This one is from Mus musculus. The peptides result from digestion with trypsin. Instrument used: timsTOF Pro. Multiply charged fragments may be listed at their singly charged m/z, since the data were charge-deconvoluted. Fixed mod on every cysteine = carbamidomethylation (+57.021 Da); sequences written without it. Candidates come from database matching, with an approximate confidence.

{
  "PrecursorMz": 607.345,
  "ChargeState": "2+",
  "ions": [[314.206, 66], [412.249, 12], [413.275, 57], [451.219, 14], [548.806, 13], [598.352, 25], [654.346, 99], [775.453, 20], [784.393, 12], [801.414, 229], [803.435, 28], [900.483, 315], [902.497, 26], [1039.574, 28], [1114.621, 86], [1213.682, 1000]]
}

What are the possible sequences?
VK(+86.04)VFGWVHR - high

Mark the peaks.
- 1213.682: parent
- 900.483: y7
- 801.414: y6
- 654.346: y5
- 1114.621: y8
- 314.206: b2
- 413.275: b3
- 1039.574: b8
- 803.435: b6
- 902.497: b7
- 775.453: a6
- 784.393: y6-NH3